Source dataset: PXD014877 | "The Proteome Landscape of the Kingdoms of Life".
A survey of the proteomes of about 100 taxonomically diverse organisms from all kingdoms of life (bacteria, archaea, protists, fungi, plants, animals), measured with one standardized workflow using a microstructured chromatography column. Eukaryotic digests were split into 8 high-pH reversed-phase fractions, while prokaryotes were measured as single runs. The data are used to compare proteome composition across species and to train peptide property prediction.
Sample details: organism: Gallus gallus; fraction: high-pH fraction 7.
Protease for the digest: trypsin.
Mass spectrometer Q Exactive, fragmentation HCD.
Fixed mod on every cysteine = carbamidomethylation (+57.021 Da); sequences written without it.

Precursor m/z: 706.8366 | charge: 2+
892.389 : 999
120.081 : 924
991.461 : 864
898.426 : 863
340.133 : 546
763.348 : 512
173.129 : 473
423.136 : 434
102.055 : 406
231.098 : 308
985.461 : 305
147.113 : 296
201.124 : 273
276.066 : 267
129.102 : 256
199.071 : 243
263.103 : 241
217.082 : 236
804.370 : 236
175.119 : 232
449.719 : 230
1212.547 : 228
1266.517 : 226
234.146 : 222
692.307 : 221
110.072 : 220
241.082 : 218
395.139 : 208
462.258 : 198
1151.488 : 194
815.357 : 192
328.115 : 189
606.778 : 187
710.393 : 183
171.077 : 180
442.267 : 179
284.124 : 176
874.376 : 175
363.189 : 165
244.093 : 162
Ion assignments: y1 (175.119) | y6 (710.393) | y10 (1212.547) | y10++ (606.778) | b2 (201.124) | a2 (173.129) | immonium E (102.055) | immonium H (110.072)
Proposed sequence: TVDEEEHAVLDR - 35%; or something unlisted - 65%
Precursor neutral mass: 1411.659 Da